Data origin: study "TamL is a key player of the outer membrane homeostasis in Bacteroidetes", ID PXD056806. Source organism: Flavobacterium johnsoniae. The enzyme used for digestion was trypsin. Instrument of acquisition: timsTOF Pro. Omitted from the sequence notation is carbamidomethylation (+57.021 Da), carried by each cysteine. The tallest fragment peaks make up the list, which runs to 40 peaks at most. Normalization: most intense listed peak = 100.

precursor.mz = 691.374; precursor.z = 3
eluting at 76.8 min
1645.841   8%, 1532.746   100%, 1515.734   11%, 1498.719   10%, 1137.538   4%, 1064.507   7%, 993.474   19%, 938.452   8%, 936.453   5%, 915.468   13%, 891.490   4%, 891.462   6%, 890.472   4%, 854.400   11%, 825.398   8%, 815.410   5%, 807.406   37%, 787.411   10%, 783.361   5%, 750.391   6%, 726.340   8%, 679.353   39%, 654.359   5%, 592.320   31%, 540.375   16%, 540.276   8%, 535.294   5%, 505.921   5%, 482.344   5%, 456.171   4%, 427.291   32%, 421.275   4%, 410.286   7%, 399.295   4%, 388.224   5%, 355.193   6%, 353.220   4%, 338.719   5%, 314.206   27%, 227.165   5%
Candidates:
- SILLLPGVTNAGEGASGFNVR: confident, 99%
Modifications: none
Elemental formula: C91H150N26O29
Calculated mass: 2071.1062 Da
Bonds covered: 12 of 20
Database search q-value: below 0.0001
Residues whose order the peaks leave open: S1-L3, P6-N10, N19-R21
Peak annotations:
b3	314.206
y3	388.224
a4	399.295
b4	427.291
y4	535.294
int PGVTNA	540.276
b5	540.375
y5	592.320
y6	679.353
y7	750.391
y8	807.406
y9	936.453
y10	993.474
y11	1064.507
y16-NH3	1515.734
y16	1532.746
y17	1645.841